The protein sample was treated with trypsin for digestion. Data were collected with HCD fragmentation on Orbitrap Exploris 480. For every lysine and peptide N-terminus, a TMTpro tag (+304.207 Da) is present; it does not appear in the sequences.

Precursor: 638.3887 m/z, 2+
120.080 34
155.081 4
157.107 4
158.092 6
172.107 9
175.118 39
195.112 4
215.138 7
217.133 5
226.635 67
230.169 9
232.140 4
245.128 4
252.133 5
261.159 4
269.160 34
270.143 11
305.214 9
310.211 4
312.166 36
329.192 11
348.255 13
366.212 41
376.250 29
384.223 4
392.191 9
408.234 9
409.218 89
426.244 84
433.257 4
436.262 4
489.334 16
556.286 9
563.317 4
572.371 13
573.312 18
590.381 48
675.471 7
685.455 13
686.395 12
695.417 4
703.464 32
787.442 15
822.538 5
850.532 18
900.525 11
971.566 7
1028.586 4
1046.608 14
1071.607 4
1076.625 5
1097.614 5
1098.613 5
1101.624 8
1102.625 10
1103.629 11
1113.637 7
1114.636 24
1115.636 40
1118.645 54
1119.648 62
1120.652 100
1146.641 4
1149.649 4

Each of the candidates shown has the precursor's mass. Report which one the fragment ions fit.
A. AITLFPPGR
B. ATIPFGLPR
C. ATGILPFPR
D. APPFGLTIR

A, which is AITLFPPGR. Matched fragment ions of the b and y series: 13 for A, 5 for B, 3 for C and 3 for D.

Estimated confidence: 99%
Interpreted peaks:
* 120.080 = imm(F)
* 155.081 = internal PG
* 157.107 = y1-H2O
* 158.092 = y1-NH3
* 175.118 = y1
* 195.112 = internal PP
* 215.138 = internal IT
* 217.133 = internal FP-CO
* 232.140 = y2
* 245.128 = internal FP
* 252.133 = internal PPG
* 261.159 = internal LF
* 305.214 = whole tag
* 312.166 = y3-NH3
* 329.192 = y3
* 348.255 = a1
* 376.250 = b1
* 408.234 = y4-H2O
* 409.218 = y4-NH3
* 426.244 = y4
* 489.334 = b2
* 556.286 = y5-NH3
* 572.371 = b3-H2O
* 573.312 = y5
* 590.381 = b3
* 675.471 = a4
* 685.455 = b4-H2O
* 686.395 = y6
* 703.464 = b4
* 787.442 = y7
* 822.538 = a5
* 850.532 = b5
* 900.525 = y8